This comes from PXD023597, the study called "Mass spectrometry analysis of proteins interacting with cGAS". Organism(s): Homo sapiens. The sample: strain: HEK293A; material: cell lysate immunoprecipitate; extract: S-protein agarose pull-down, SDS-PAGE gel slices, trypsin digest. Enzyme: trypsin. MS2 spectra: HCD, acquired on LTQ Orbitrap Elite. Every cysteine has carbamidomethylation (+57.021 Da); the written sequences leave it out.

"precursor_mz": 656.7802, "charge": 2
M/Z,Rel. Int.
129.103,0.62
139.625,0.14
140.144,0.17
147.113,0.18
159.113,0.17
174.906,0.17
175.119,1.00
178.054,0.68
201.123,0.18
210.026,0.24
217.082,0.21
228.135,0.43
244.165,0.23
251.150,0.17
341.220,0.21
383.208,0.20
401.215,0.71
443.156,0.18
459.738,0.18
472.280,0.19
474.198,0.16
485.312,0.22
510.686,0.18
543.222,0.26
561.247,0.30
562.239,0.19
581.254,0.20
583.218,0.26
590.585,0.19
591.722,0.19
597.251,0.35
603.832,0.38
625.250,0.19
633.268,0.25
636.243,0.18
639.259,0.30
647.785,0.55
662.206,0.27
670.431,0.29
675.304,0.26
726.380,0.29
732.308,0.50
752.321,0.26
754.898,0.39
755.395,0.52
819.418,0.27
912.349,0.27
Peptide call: INISEGNCPER and an aluminium ion in place of three protons (+23.958 Da), position not fixed by the fragments 90%
Measured neutral mass: 1311.546 Da
Peak annotations: 175.119 is y1; 228.135 is b2; 341.220 is b3; 383.208 is y3-H2O; 401.215 is y3; 443.156 is y7²⁺; 543.222 is y9²⁺; 561.247 is y4; 581.254 is b5; 591.722 is y10-NH3²⁺; 647.785 is precursor-H2O²⁺; 732.308 is y6; 752.321 is b7; 912.349 is b8